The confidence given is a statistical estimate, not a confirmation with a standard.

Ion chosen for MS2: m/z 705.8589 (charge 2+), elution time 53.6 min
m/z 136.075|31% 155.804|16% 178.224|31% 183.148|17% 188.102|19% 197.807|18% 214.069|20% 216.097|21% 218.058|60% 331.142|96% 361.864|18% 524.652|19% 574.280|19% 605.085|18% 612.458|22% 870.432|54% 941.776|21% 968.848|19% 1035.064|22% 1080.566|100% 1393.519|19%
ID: C[Carbamidomethyl]GLPLATYFSGPK (0.90)
Modified residues: carbamidomethylation on C1
Formula: C65H99N15O18S
Calculated monoisotopic mass: 1409.7013 Da
Species: Mycolicibacterium smegmatis
Measured neutral mass: 1409.703 Da
Peak identities: imm(Y) = 136.08 | b2 = 218.06 | b3 = 331.14 | y8 = 870.43 | y10 = 1080.57

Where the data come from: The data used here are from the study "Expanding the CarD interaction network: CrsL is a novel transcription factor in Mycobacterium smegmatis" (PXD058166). The sample was taken from Mycolicibacterium smegmatis. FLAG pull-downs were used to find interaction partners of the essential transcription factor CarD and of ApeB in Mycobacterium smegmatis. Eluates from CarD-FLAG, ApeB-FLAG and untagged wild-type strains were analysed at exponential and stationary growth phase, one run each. Recorded for this sample: material: cells; genotype: CarD-FLAG; treatment: anhydrotetracycline induction; dose: 1 ng/mL anhydrotetracycline; time: stationary phase (24 h); medium: Middlebrook 7H9 with 0.2% glycerol and 0.05% Tween 80; extract: anti-FLAG immunoprecipitation eluate. Protease: trypsin. Mass spectrometer Orbitrap Fusion Lumos, fragmentation HCD.